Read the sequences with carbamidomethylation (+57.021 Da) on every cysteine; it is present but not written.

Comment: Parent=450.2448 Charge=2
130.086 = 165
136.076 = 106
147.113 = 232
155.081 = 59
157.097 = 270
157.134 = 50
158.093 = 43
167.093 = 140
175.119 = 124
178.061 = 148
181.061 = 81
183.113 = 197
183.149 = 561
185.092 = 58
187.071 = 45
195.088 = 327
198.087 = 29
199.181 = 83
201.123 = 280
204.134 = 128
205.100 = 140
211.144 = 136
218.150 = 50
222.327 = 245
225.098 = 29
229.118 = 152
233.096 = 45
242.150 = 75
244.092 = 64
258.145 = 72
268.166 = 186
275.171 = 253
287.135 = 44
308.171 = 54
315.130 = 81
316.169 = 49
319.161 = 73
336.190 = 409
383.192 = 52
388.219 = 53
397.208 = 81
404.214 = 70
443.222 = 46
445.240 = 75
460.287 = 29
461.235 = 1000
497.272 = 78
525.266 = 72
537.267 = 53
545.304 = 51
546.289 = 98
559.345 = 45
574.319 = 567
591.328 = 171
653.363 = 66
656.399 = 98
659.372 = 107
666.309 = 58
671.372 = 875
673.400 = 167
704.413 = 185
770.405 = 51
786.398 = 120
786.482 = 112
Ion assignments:
147.11  y1
218.15  y2
275.17  y3
404.21  y4
461.24  y5
574.32  y6
671.37  y7
336.19  y7^2
786.40  y8
229.12  b2
130.09  y1-NH3
258.15  y3-NH3
443.22  y5-H2O
653.36  y7-H2O
201.12  a2
183.15  PL-CO internal
187.07  GE internal
211.14  PL internal
244.09  GEG internal
268.17  PLG internal
315.13  GEGA internal
383.19  DPLG internal
397.21  PLGE internal
525.27  PLGEGA internal
Sequence: IDPLGEGAK
How sure: likely, 65%
Also possible: IDPIGEGAK (unlikely, 30%)
The sequence fits with Ile and with Leu.
Neutral mass: 898.475 Da

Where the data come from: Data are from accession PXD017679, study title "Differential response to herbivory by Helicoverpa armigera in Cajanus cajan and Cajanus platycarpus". The analysed material came from Cajanus cajan. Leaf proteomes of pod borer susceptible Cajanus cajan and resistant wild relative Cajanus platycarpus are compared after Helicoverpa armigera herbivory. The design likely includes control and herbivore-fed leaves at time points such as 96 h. Experimental condition: material: leaf. Enzyme used for proteolysis: trypsin. Run on Q Exactive HF.